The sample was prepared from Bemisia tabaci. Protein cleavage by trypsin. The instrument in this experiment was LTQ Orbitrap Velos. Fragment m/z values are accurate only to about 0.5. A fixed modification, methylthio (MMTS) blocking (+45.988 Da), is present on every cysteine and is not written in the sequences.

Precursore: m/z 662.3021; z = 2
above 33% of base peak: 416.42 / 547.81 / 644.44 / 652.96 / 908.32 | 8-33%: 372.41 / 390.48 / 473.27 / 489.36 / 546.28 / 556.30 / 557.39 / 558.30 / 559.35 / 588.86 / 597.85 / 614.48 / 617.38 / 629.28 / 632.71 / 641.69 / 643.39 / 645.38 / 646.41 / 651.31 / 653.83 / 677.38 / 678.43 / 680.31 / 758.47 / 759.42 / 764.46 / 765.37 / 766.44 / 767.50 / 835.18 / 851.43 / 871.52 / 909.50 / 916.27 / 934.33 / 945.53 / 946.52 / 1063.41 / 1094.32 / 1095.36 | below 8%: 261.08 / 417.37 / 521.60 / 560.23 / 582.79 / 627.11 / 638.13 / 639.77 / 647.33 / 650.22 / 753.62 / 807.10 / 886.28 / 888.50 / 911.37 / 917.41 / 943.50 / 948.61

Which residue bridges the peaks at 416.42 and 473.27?
Gap: 56.85 | Match: glycine (G) | Residue mass: 57.02

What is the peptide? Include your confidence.
NDWGSFQVENK (confident, 99%)

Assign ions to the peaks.
y8+	908.32
precursor-H2O++	652.96
y9++	547.81
b3+	416.42
y8+ isotope	909.50
y6+	764.46
y9+	1094.32
y7+	851.43
y9+ isotope	1095.36
y4+	489.36
b8+	934.33
y5+	617.38
b4+	473.27
b9+	1063.41
y3+	390.48
b7+	835.18
y2+	261.08
b3+ isotope	417.37

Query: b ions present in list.
b3, b4, b7, b8 and b9.

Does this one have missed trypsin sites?
No, none.

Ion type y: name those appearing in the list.
y2, y3, y4, y5, y6, y7, y8 and y9.

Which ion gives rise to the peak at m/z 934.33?
The annotation at m/z 934.33 is b8+, which stands for the first 8 residues (NDWGSFQV), charge 1+.